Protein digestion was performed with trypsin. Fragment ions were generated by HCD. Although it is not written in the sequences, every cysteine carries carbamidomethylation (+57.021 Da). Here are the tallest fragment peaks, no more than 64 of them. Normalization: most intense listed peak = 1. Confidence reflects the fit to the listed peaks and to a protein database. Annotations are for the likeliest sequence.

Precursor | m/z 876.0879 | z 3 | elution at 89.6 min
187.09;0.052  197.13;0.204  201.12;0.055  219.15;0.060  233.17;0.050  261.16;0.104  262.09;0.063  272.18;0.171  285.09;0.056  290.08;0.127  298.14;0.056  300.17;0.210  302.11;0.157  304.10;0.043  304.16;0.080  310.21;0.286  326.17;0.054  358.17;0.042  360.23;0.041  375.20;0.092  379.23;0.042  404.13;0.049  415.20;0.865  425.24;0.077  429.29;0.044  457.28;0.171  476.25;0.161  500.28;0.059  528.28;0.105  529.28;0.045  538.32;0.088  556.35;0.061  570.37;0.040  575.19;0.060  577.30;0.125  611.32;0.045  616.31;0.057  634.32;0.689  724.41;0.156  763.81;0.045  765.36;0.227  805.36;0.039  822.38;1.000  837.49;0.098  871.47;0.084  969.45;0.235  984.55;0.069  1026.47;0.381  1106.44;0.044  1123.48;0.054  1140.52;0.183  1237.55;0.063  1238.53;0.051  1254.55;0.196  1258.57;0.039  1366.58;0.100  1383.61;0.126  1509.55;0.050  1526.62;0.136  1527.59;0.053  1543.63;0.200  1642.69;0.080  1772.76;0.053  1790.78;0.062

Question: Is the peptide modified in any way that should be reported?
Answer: Nope.

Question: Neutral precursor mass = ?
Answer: 2625.242 Da, i.e. (m/z − 1.00728) × 3.

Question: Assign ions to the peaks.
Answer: int. PV 197.13, int. LF-CO 233.17, int. LF 261.16, int. CE-CO 262.09, a2 272.18, int. CE 290.08, b2 300.17, int. WD 302.11, y2 304.16, int. LPV 310.21, int. DLP 326.17, y3-NH3 358.17, int. VLF 360.23, y3 375.20, int. CEN 404.13, b3 415.20, int. DLPV 425.24, int. PVLF 457.28, y4 476.25, a4 500.28, b4 528.28, int. PVLFV 556.35, y5 577.30, y6-H2O 616.31, y6 634.32, b6 724.41, y14-NH3 2+ 763.81, y7 765.36, y8-NH3 805.36, y8 822.38, b7 837.49, y9 969.45, b8 984.55, y10 1026.47, y11-NH3 1123.48, y11 1140.52, y12-NH3 1237.55, y12 1254.55, y13-NH3 1366.58, y13 1383.61, y14-NH3 1526.62, y14 1543.63, y15 1642.69, y16-NH3 1772.76

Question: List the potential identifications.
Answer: LWDLPVLFVCENNGFGMGTTAER (0.99)

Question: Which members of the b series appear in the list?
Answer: b2, b3, b4, b6, b7 and b8.

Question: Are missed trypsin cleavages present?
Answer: There are none.

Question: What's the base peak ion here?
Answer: The signal at m/z 822.38 corresponds to y8, namely the last 8 residues (GMGTTAER), charge 1+.